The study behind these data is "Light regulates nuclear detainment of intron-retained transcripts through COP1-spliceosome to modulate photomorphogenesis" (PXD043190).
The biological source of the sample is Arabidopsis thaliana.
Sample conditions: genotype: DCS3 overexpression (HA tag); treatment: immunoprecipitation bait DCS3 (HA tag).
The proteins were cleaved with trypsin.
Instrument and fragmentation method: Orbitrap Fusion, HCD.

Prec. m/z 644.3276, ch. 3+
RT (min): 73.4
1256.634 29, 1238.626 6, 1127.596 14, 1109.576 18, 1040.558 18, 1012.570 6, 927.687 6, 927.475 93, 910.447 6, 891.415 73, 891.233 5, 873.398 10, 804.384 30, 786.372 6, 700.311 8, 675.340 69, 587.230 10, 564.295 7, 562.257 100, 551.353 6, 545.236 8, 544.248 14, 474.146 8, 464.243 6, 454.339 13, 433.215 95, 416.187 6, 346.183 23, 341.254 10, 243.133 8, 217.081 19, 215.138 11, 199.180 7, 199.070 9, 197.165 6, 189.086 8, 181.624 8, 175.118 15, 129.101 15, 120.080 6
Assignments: 562.257 (y(5)), 433.215 (y(4)), 927.475 (b(8)), 891.415 (y(8)), 675.340 (y(6)), 804.384 (y(7)), 1256.634 (b(11)), 346.183 (y(3)), 217.081 (int SE), 1040.558 (b(9)), 1109.576 (b(10)-H2O), 175.118 (y(1)), 1127.596 (b(10)), 544.248 (y(5)-H2O), 454.339 (b(4)), 215.138 (int EL-CO), 873.398 (y(8)-H2O), 341.254 (b(3)), 199.070 (int SE-H2O), 189.086 (int SE-CO), 474.146 (int NEDD), 243.133 (int EL), 545.236 (y(5)-NH3), 564.295 (b(10)^2), 1238.626 (b(11)-H2O), 786.372 (y(7)-H2O), 1012.570 (a(9)), 416.187 (y(4)-NH3), 551.353 (b(5)-NH3), 464.243 (b(8)^2), 910.447 (b(8)-NH3)
ID: KVLLNEDDISELESGNR (prob. 99%)
Modifications: none | Intensity explained: 91% | Cleavages seen: 10 of 16 | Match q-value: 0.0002 | Precursor neutral mass: 1929.961 Da